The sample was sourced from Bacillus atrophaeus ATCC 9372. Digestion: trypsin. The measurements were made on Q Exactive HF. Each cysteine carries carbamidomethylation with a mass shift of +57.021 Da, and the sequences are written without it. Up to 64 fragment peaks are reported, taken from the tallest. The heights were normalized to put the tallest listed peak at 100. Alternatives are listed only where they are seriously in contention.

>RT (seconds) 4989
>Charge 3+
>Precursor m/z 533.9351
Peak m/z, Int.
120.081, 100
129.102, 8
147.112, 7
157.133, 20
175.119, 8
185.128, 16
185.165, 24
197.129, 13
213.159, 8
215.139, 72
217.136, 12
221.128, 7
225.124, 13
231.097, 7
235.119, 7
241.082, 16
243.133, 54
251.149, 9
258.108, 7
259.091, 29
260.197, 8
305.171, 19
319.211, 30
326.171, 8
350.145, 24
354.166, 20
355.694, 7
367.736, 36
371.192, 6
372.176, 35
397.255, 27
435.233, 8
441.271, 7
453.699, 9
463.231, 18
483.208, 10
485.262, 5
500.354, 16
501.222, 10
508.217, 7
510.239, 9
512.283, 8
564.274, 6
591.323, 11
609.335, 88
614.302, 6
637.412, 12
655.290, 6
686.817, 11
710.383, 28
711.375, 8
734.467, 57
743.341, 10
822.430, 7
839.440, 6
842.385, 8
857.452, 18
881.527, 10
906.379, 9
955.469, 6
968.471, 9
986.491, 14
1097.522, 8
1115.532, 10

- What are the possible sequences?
  LEELEEFTPDHIK
Chance of being right: 0.99
Could also be: nothing close

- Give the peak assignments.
  147.112 = y1 | 260.197 = y2 | 397.255 = y3 | 512.283 = y4 | 609.335 = y5 | 305.171 = y5++ | 710.383 = y6 | 355.694 = y6++ | 857.452 = y7 | 986.491 = y8 | 1115.532 = y9 | 243.133 = b2 | 372.176 = b3 | 485.262 = b4 | 614.302 = b5 | 743.341 = b6 | 129.102 = y1-H2O | 591.323 = y5-H2O | 839.440 = y7-H2O | 1097.522 = y9-H2O | 225.124 = b2-H2O | 354.166 = b3-H2O | 215.139 = a2 | 231.097 = internal EE-CO | 241.082 = internal EE-H2O | 251.149 = internal HI | 259.091 = internal EE | 350.145 = internal PDH | 463.231 = internal PDHI | 501.222 = internal EELE | 120.081 = Imm-F